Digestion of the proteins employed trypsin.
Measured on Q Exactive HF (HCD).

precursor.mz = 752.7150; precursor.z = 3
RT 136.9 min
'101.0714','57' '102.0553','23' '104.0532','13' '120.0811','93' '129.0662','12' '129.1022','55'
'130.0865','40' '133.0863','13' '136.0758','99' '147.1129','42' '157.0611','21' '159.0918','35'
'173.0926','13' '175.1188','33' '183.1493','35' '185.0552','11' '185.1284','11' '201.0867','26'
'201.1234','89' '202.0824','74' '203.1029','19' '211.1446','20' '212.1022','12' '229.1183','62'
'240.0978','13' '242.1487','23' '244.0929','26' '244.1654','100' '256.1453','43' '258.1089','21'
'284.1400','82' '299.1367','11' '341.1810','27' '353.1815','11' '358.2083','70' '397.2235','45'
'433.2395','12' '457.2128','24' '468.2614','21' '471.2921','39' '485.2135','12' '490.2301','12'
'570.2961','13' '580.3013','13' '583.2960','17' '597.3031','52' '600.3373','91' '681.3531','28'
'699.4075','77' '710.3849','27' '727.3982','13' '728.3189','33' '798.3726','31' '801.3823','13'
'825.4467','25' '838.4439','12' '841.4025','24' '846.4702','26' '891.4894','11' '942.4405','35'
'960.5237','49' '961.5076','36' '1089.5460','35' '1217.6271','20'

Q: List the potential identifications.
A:
1) SNPWLAELQQENFVEINPK 99%

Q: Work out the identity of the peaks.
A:
immonium Q: 101.07
immonium E: 102.06
immonium F: 120.08
y1-H2O: 129.10
y1-NH3: 130.09
y1: 147.11
immonium W: 159.09
internal AE-CO: 173.09
b2-NH3: 185.06
internal LA: 185.13
internal AE: 201.09
internal VE-CO: 201.12
b2: 202.08
internal NP: 212.10
internal VE: 229.12
internal QE-H2O: 240.10
internal LQ: 242.15
internal EN: 244.09
y2: 244.17
internal PW-CO: 256.15
internal QE: 258.11
internal PW: 284.14
b3: 299.14
y3-NH3: 341.18
y3: 358.21
internal PWL: 397.22
internal PWLA: 468.26
y4: 471.29
b4: 485.21
internal ENFV: 490.23
internal PWLAE: 597.30
y5: 600.34
y6: 699.41
internal PWLAEL: 710.38
b7: 798.37
y7: 846.47
y8: 960.52
y9: 1089.55
y10: 1217.63

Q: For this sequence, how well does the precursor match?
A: The expected m/z is 752.7147, making the error +0.4 ppm.